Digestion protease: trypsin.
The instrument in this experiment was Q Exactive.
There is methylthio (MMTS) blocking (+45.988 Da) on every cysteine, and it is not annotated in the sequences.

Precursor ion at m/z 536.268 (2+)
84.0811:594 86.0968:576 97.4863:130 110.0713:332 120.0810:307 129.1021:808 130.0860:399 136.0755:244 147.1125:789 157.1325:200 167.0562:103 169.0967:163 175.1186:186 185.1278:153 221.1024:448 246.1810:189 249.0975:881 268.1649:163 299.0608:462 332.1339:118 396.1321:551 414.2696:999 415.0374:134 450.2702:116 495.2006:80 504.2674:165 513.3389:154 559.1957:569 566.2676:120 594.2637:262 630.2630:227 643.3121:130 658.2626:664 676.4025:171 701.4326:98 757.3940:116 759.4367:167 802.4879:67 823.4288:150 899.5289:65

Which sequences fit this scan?
[Gln->pyro-Glu]-QHM[Oxidation]YVPAVK
Certainty: near certain, 99%

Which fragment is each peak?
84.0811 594 immonium K-NH3
86.0968 576 none
97.4863 130 none
110.0713 332 immonium H
120.0810 307 none
129.1021 808 y1-H2O+
130.0860 399 y1-NH3+
136.0755 244 immonium Y
147.1125 789 y1+
157.1325 200 none
167.0562 103 none
169.0967 163 int PA
175.1186 186 none
185.1278 153 none
221.1024 448 a2+
246.1810 189 y2+
249.0975 881 b2+
268.1649 163 int VPA
299.0608 462 none
332.1339 118 b3-CH4SO+
396.1321 551 b3+
414.2696 999 y4+
415.0374 134 none
450.2702 116 none
495.2006 80 b4-CH4SO+
504.2674 165 p-CH4SO++
513.3389 154 y5+
559.1957 569 b4+
566.2676 120 none
594.2637 262 b5-CH4SO+
630.2630 227 none
643.3121 130 none
658.2626 664 b5+
676.4025 171 y6+
701.4326 98 none
757.3940 116 none
759.4367 167 y7-CH4SO+
802.4879 67 none
823.4288 150 y7+
899.5289 65 none

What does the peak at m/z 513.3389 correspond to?
At m/z 513.3389 the ion is y5+, which denotes the last 5 residues (VPAVK), charge 1+.